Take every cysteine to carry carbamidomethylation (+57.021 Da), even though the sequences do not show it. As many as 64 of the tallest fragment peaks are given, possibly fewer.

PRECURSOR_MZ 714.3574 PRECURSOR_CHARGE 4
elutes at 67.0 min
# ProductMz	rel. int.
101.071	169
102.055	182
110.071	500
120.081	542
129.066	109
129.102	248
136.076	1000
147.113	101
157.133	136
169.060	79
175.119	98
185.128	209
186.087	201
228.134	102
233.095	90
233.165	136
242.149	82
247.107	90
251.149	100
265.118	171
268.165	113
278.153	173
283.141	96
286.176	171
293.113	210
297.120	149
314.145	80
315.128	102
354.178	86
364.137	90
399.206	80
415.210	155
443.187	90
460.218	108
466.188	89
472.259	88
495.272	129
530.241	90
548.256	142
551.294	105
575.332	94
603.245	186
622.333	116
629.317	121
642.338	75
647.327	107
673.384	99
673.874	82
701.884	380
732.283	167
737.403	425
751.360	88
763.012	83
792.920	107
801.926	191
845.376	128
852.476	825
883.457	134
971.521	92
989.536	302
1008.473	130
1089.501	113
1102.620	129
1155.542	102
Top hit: LATMMVQGQEYEAGGSVIHPLNLHMK (very strong, 99%)
PTMs: none
Elemental formula: C124H200N34O37S3
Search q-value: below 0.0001
Protein match: Prenylcysteine oxidase 1 (PCYOX1, Q9UHG3)
Position in protein: 75-100
Measured neutral mass: 2853.400 Da
Residues whose order the peaks leave open: L1-A2, Q7-E10, G14-V17, P20-L21, N22-L23
What each peak is: 101.071 imm(Q), 102.055 imm(E), 110.071 imm(H), 129.066 internal-AG, 129.102 y1-H2O, 136.076 imm(Y), 147.113 y1, 157.133 a2, 185.128 b2, 186.087 internal-QG, 228.134 internal-VQ, 233.095 internal-TM, 251.149 internal-IH, 265.118 internal-EY-CO, 268.165 b3-H2O, 278.153 y2, 286.176 b3, 293.113 internal-EY, 297.120 internal-GQE-H2O, 314.145 internal-QGQ, 315.128 internal-GQE, 364.137 internal-TMM, 399.206 b4-H2O, 415.210 y3, 443.187 internal-QGQE, 495.272 y8++, 530.241 b5-H2O, 548.256 b5, 575.332 internal-PLNLH, 629.317 b6-H2O, 642.338 y5, 647.327 b6, 701.884 y13++, 737.403 y14++, 792.920 y15-H2O++, 801.926 y15++, 852.476 y7, 883.457 y16++, 989.536 y8, 1089.501 b10, 1102.620 y9, 1155.542 b22-NH3++

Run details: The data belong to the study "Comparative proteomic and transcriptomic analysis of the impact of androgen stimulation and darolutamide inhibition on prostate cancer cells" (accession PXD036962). Taxonomy: Homo sapiens. Experimental condition: strain: VCaP; material: prostate cancer cell line. The proteins were cleaved with trypsin. The measurements used Q Exactive Plus as the mass spectrometer and HCD for fragmentation.